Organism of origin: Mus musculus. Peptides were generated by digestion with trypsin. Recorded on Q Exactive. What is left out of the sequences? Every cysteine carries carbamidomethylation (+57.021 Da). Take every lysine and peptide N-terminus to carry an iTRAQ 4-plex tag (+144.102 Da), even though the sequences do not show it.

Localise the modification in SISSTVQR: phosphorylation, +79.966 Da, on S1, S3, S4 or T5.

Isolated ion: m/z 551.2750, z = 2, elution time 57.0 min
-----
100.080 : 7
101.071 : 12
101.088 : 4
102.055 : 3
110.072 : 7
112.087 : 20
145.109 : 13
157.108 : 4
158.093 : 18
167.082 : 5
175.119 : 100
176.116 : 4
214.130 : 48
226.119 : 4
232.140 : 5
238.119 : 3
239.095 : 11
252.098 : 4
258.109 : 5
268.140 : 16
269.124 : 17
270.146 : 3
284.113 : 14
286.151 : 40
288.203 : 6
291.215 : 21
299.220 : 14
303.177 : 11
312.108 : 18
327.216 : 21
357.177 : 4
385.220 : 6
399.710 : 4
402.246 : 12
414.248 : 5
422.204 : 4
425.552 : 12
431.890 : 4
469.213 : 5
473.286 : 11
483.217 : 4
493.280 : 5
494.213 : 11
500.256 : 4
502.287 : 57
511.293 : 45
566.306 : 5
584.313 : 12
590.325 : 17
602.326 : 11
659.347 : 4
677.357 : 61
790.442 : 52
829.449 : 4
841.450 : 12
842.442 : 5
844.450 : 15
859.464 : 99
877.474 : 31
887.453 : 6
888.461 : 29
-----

Position of the modification: S1. Written out: S[Phospho]ISSTVQR. On the basis of b1 at 312.108, y6 at 677.357 and y7 at 790.442, the site that fits is S1, not S3. What is seen for b1 at 312.108, y6 at 677.357 and y7 at 790.442 fits S1 and does not fit S4. Take b1 at 312.108, y6 at 677.357 and y7 at 790.442: this evidence fits S1 and not T5.

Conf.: 0.99
Ion assignments: [(175.119, "y1"), (303.177, "y2"), (402.246, "y3"), (590.325, "y5"), (677.357, "y6"), (790.442, "y7"), (312.108, "b1"), (157.108, "y1-H2O"), (158.093, "y1-NH3"), (286.151, "y2-NH3"), (385.220, "y3-NH3"), (659.347, "y6-H2O"), (327.216, "b2-H3PO4"), (414.248, "b3-H3PO4"), (494.213, "b3-H2O"), (602.326, "b5-H3PO4"), (829.449, "b7-H3PO4"), (284.113, "a1"), (502.287, "prec-H3PO4++"), (101.071, "Imm-Q"), (112.087, "Imm-R-NH3"), (145.109, "cleaved tag")]